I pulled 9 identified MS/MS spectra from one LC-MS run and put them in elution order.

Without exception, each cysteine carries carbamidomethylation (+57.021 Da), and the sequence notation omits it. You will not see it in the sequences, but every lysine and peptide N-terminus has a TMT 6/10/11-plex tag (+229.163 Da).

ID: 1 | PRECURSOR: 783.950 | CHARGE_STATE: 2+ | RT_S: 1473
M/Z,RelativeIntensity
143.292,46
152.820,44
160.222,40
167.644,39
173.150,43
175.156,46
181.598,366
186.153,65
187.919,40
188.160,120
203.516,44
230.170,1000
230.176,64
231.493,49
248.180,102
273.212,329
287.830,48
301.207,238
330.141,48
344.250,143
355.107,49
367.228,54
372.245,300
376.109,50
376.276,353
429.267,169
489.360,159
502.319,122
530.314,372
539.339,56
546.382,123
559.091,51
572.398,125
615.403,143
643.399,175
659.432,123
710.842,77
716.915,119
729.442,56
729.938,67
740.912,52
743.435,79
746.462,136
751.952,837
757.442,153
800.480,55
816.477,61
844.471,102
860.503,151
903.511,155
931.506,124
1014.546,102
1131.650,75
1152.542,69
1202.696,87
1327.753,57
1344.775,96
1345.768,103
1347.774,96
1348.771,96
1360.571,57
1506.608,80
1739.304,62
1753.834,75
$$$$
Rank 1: AAGTLNSSM(+15.99)LK
How sure: 99%
Alternatives: none in contention
PTMs: oxidation on M9; Monoisotopic mass: 1565.8853 Da; Intensity explained: 66%; Cleavages seen: 10 of 10; From protein: TIAM Rac1 associated GEF 1 (Tiam1, A0ABK0LCY7)
Ions assigned: 230.170 (cleaved tag), 273.212 (a1), 301.207 (b1), 344.250 (a2), 372.245 (b2), 376.276 (y1), 429.267 (b3), 489.360 (y2), 502.319 (a4), 530.314 (b4), 572.398 (y3-CH4SO), 615.403 (a5), 643.399 (b5), 659.432 (y4-CH4SO), 729.442 (a6), 746.462 (y5-CH4SO), 751.952 (prec-CH4SO²⁺), 757.442 (b6), 816.477 (a7), 844.471 (b7), 860.503 (y6-CH4SO), 903.511 (a8), 931.506 (b8), 1014.546 (b9-CH4SO), 1202.696 (y10-CH4SO)

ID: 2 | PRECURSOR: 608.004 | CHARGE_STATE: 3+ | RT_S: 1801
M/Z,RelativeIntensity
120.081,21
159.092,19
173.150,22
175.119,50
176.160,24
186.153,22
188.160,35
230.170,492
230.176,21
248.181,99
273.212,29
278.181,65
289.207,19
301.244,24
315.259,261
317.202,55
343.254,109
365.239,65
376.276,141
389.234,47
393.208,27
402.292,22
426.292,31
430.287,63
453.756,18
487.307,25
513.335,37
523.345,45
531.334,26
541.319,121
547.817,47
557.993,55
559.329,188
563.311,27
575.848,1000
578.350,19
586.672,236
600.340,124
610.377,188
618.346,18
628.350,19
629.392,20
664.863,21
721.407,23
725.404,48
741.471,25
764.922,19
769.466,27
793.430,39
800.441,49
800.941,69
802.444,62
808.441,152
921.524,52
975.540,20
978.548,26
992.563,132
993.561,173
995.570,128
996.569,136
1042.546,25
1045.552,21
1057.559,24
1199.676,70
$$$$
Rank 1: SLEPLM(+15.99)EMNKR
How sure: 90%
Alternatives: none in contention
PTMs: oxidation on M6; Monoisotopic mass: 1820.9894 Da; Intensity explained: 28%; Cleavages seen: 7 of 10; From protein: Disks large homolog 2 (Dlg2, Q63622)
Ions assigned: 175.119 (y1), 230.170 (cleaved tag), 289.207 (a1), 317.202 (b1), 389.234 (y4²⁺), 402.292 (a2), 430.287 (b2), 453.756 (y5²⁺), 531.334 (a3), 541.319 (b3-H2O), 559.329 (b3), 586.672 (prec-CH4SO³⁺), 629.392 (y3-NH3), 741.471 (a5), 769.466 (b5), 1045.552 (b7), 1199.676 (y8-CH4SO)

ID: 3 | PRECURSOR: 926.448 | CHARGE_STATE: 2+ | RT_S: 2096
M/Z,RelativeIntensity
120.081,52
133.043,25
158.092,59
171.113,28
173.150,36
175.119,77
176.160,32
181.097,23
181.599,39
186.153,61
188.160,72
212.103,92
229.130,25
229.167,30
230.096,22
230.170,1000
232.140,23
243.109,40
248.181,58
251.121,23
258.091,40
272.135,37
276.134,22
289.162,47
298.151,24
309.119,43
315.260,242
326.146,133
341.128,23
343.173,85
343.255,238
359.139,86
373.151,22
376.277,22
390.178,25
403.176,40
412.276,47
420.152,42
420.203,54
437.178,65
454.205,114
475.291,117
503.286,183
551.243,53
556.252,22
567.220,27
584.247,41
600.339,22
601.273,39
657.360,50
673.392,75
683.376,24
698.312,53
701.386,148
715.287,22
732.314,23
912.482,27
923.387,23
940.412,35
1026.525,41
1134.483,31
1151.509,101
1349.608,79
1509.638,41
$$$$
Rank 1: ICPTPNNQFMMGGR
How sure: 99%
Alternatives: none in contention
PTMs: only the fixed ones; Monoisotopic mass: 1850.8793 Da; Intensity explained: 79%; Cleavages seen: 12 of 13; From protein: Ras GTPase-activating protein 1 (Rasa1, P50904)
Ions assigned: 120.081 (imm F), 133.043 (imm C(cam)), 158.092 (y1-NH3), 175.119 (y1), 212.103 (internal PN), 230.096 (internal CP-CO), 230.170 (cleaved tag), 232.140 (y2), 243.109 (internal NQ), 258.091 (internal CP), 272.135 (y3-NH3), 276.134 (internal QF), 289.162 (y3), 315.260 (a1), 326.146 (internal PNN), 341.128 (internal CPT-H2O), 343.255 (b1), 359.139 (internal CPT), 390.178 (internal NQF), 403.176 (y4-NH3), 420.203 (y4), 454.205 (internal PNNQ), 475.291 (a2), 503.286 (b2), 551.243 (y5), 600.339 (b3), 601.273 (internal PNNQF), 673.392 (a4), 683.376 (b4-H2O), 698.312 (y6), 701.386 (b4), 732.314 (internal PNNQFM), 912.482 (b6), 923.387 (y8-NH3), 940.412 (y8), 1026.525 (b7), 1134.483 (y10-NH3), 1151.509 (y10), 1349.608 (y12), 1509.638 (y13)

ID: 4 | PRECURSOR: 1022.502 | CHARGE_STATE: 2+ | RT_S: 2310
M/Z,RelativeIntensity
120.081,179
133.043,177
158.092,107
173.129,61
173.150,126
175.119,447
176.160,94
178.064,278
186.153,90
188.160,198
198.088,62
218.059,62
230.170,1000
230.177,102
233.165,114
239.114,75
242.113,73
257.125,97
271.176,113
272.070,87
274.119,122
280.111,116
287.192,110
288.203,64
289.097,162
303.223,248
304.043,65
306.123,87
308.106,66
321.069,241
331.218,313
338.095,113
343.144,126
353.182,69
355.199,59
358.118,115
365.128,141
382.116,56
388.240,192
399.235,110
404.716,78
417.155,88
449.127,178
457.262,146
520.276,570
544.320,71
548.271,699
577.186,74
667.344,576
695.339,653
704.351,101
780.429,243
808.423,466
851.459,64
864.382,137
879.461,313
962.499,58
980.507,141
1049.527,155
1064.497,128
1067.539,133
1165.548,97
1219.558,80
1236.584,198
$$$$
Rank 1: TGCFIATSICCQQLR
How sure: 99%
Alternatives: none in contention
PTMs: only the fixed ones; Monoisotopic mass: 2042.9903 Da; Intensity explained: 78%; Cleavages seen: 13 of 14; From protein: Tyrosine-protein phosphatase non-receptor type 5 (Ptpn5, P35234)
Ions assigned: 120.081 (imm F), 133.043 (imm C(cam)), 158.092 (y1-NH3), 175.119 (y1), 218.059 (internal GC), 230.170 (cleaved tag), 257.125 (internal QQ), 271.176 (y2-NH3), 280.111 (internal CF-CO), 288.203 (y2), 289.097 (internal CQ), 303.223 (a1), 308.106 (internal CF), 321.069 (internal CC), 331.218 (b1), 365.128 (internal GCF), 388.240 (b2), 399.235 (y3-NH3), 417.155 (internal CQQ), 449.127 (internal CCQ), 520.276 (a3), 544.320 (y4), 548.271 (b3), 577.186 (internal CCQQ), 667.344 (a4), 695.339 (b4), 704.351 (y5), 780.429 (a5), 808.423 (b5), 864.382 (y6), 879.461 (b6), 962.499 (b7-H2O), 980.507 (b7), 1049.527 (b8-H2O), 1064.497 (y8), 1067.539 (b8), 1165.548 (y9), 1219.558 (y10-NH3), 1236.584 (y10)

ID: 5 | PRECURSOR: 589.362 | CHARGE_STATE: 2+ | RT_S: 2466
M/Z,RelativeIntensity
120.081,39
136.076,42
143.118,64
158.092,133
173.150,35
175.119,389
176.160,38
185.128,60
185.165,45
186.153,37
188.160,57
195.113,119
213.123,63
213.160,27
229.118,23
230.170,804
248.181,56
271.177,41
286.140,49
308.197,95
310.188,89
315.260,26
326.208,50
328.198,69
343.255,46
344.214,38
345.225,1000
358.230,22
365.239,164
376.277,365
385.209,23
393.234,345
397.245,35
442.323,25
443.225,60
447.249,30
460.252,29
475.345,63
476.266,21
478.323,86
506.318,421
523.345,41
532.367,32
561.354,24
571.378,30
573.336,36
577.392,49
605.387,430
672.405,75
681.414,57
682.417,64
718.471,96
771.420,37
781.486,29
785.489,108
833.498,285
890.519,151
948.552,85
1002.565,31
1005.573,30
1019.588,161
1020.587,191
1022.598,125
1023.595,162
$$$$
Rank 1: YIVIDGLR
How sure: 99%
Alternatives: none in contention
PTMs: only the fixed ones; Monoisotopic mass: 1176.7069 Da; Intensity explained: 66%; Cleavages seen: 7 of 7; From protein: Volume-regulated anion channel subunit LRRC8A (Lrrc8a, Q4V8I7)
Ions assigned: 136.076 (imm Y), 158.092 (y1-NH3), 175.119 (y1), 185.165 (internal IV-CO), 213.160 (internal IV), 229.118 (internal ID), 230.170 (cleaved tag), 271.177 (y2-NH3), 286.140 (internal IDG), 328.198 (y3-NH3), 345.225 (y3), 365.239 (a1), 385.209 (internal VIDG), 393.234 (b1), 443.225 (y4-NH3), 460.252 (y4), 478.323 (a2), 506.318 (b2), 573.336 (y5), 577.392 (a3), 605.387 (b3), 672.405 (y6), 718.471 (b4), 785.489 (y7), 833.498 (b5), 890.519 (b6)

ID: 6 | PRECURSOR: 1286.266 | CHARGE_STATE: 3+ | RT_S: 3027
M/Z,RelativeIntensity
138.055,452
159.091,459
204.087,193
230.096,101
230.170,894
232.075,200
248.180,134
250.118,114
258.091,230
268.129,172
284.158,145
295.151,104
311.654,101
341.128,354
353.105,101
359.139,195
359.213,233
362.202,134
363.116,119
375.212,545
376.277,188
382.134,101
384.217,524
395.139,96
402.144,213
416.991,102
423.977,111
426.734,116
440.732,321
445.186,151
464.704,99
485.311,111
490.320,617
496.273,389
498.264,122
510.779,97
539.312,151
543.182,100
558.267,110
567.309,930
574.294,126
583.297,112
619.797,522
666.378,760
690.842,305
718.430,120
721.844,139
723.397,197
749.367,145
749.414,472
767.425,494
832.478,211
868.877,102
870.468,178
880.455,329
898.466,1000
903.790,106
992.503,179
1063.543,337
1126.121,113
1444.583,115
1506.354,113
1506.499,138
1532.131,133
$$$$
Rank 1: EHAVTMPCTWVMACAYAPSGCAIACGGLDNK
How sure: 90%
Alternatives: none in contention
PTMs: only the fixed ones; Monoisotopic mass: 3855.7739 Da; Intensity explained: 73%; Cleavages seen: 14 of 30; From protein: Guanine nucleotide-binding protein subunit beta-5 (Gnb5, P62882)
Ions assigned: 159.091 (imm W), 230.096 (internal PC-CO), 230.170 (cleaved tag), 232.075 (internal AC), 258.091 (internal PC), 284.158 (b3²⁺), 341.128 (internal PCT-H2O), 359.139 (internal PCT), 359.213 (b1), 363.116 (internal MAC), 375.212 (b5-H2O²⁺), 376.277 (y1), 384.217 (b5²⁺), 395.139 (internal CAY), 402.144 (internal PSGC), 440.732 (b6-H2O²⁺), 490.320 (y2), 496.273 (b2), 498.264 (b7²⁺), 539.312 (a3), 567.309 (b3), 619.797 (b9-H2O²⁺), 666.378 (b4), 718.430 (y4), 721.844 (b10²⁺), 749.414 (b5-H2O), 767.425 (b5), 832.478 (y6), 870.468 (a6), 880.455 (b6-H2O), 898.466 (b6), 992.503 (y7), 1063.543 (y8)

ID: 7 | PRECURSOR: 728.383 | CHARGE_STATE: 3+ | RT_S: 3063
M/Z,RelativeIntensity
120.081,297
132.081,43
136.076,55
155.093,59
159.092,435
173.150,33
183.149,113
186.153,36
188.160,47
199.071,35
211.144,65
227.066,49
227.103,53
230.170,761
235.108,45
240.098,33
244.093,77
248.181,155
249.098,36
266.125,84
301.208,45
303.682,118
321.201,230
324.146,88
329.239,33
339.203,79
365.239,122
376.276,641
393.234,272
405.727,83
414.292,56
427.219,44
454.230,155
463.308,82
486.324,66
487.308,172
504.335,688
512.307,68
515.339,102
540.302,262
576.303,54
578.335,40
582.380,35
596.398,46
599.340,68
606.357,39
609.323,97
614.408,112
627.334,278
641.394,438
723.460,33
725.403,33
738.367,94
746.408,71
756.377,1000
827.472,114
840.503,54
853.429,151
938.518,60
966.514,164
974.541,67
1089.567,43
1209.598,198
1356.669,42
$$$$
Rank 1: YFSEPLQDFWHQK
How sure: 99%
Alternatives: none in contention
PTMs: only the fixed ones; Monoisotopic mass: 2182.1253 Da; Intensity explained: 84%; Cleavages seen: 12 of 12; From protein: Nischarin (Nisch, Q4G017)
Ions assigned: 120.081 (imm F), 136.076 (imm Y), 159.092 (imm W), 183.149 (internal PL-CO), 211.144 (internal PL), 227.103 (internal EP), 230.170 (cleaved tag), 235.108 (internal FS), 244.093 (internal QD), 266.125 (internal HQ), 321.201 (y3²⁺), 324.146 (internal WH), 339.203 (internal PLQ), 365.239 (a1), 376.276 (y1), 393.234 (b1), 405.727 (y4-NH3²⁺), 427.219 (internal SEPL), 454.230 (internal PLQD), 486.324 (y2-H2O), 487.308 (y2-NH3), 504.335 (y2), 512.307 (a2), 540.302 (b2), 599.340 (a3), 609.323 (y7²⁺), 627.334 (b3), 641.394 (y3), 738.367 (b4-H2O), 756.377 (b4), 827.472 (y4), 853.429 (b5), 938.518 (a6), 966.514 (b6), 974.541 (y5), 1089.567 (y6), 1209.598 (b8), 1356.669 (b9)

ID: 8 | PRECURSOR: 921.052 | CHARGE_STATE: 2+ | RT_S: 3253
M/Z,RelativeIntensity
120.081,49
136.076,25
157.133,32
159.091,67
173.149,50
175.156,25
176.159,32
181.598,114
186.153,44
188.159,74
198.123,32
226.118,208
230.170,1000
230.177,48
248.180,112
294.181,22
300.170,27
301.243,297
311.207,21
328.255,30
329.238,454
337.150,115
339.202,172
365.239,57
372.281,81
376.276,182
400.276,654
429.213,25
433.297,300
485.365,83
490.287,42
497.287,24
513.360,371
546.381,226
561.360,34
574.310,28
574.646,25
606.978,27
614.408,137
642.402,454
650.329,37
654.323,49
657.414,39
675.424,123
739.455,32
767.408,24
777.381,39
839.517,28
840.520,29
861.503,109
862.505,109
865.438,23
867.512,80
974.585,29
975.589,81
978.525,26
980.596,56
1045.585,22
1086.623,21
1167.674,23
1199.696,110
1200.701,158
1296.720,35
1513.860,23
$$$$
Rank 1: VALEPQLWELGK
How sure: 99%
Alternatives: none in contention
PTMs: only the fixed ones; Monoisotopic mass: 1840.0864 Da; Intensity explained: 81%; Cleavages seen: 11 of 11; From protein: 1-acylglycerol-3-phosphate O-acyltransferase 7 (Lysophosphatidic acid acyltransferase, eta) (Predicted) (Lpcat4, A6HP43)
Ions assigned: 159.091 (imm W), 198.123 (internal PQ-CO), 226.118 (internal PQ), 230.170 (cleaved tag), 300.170 (internal LW), 301.243 (a1), 329.238 (b1), 339.202 (internal PQL), 372.281 (a2), 376.276 (y1), 400.276 (b2), 429.213 (internal LWE), 433.297 (y2), 485.365 (a3), 513.360 (b3), 546.381 (y3), 614.408 (a4), 642.402 (b4), 654.323 (internal PQLWE), 657.414 (y4-H2O), 675.424 (y4), 739.455 (b5), 767.408 (internal PQLWEL), 839.517 (a6), 840.520 (a6 iso1), 861.503 (y5), 862.505 (y5 iso1), 867.512 (b6), 974.585 (y6), 980.596 (b7), 1199.696 (y8), 1200.701 (y8 iso1)

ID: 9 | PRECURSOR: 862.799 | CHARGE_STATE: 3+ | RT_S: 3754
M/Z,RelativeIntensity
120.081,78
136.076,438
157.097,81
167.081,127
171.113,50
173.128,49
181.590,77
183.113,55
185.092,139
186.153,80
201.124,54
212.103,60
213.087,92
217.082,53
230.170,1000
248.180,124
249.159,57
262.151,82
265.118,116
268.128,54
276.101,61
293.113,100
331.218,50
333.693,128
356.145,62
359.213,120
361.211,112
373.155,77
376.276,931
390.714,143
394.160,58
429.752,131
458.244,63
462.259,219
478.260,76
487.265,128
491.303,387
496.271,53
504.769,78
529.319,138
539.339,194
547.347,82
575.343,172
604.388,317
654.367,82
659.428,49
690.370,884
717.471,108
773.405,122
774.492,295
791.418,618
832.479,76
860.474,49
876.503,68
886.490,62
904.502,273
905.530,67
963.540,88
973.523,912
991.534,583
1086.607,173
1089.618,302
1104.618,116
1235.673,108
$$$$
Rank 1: MTLDTLSIYETPSMGLLDK
How sure: 99%
Alternatives: none in contention
PTMs: only the fixed ones; Monoisotopic mass: 2585.3738 Da; Intensity explained: 79%; Cleavages seen: 15 of 18; From protein: Eukaryotic translation initiation factor 3 subunit B (Eif3b, Q4G061)
Ions assigned: 136.076 (imm Y), 157.097 (internal PS-CO), 167.081 (internal PS-H2O), 171.113 (internal GL), 173.128 (internal LS-CO), 183.113 (internal LS-H2O), 185.092 (internal PS), 201.124 (internal LS), 217.082 (internal DT), 230.170 (cleaved tag), 265.118 (internal YE-CO), 276.101 (internal SMG), 293.113 (internal YE), 361.211 (b1), 373.155 (internal PSMG), 376.276 (y1), 394.160 (internal YET), 462.259 (b2), 491.303 (y2), 547.347 (a3), 575.343 (b3), 604.388 (y3), 690.370 (b4), 717.471 (y4), 773.405 (b5-H2O), 774.492 (y5), 791.418 (b5), 876.503 (a6), 886.490 (b6-H2O), 904.502 (b6), 905.530 (y6), 963.540 (a7), 973.523 (b7-H2O), 991.534 (b7), 1086.607 (b8-H2O), 1089.618 (y8), 1104.618 (b8)

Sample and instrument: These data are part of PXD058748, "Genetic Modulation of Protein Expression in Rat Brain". Sample source (organism): Rattus norvegicus. Recorded for this sample: material: whole brain. Cleavage enzyme: trypsin. The instrument was Orbitrap Fusion, and the fragmentation method was HCD.